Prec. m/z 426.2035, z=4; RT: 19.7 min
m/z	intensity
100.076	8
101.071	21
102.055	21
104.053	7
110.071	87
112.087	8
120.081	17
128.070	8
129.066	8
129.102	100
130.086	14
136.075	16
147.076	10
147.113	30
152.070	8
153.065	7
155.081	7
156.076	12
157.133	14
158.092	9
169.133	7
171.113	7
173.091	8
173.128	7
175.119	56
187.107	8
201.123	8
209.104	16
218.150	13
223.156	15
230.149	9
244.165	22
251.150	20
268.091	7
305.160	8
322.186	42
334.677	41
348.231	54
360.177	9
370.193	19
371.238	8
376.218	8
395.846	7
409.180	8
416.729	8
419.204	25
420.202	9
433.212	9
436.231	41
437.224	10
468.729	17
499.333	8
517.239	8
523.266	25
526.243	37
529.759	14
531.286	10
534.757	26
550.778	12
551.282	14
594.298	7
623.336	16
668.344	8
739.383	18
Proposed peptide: HLNKDQEADQSNFR
Match confidence: 0.99
Close rivals: nothing close
Modified residues: none
Precursor error: -1.0 ppm
Bond coverage: 8 of 13
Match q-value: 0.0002
Stretches of unproven order: H1-L2, N3-E7
Fragment ions: 101.071: imm. Q; 102.055: imm. E; 110.071: imm. H; 112.087: imm. R-NH3; 120.081: imm. F; 158.092: y1-NH3; 175.119: y1; 223.156: a2; 251.150: b2; 305.160: y2-NH3; 322.186: y2; 360.177: b6-NH3 2+; 433.212: b7 2+; 436.231: y3; 468.729: b8 2+; 517.239: b9-H2O 2+; 523.266: y4; 526.243: b9 2+

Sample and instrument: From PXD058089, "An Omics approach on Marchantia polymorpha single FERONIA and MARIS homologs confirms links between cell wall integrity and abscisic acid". The analysed material came from Marchantia polymorpha. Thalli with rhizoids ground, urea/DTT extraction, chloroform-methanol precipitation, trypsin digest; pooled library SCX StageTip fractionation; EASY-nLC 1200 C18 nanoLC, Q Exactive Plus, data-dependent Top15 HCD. Enzyme: trypsin. Instrument used: Q Exactive Plus. Fragmentation used: HCD.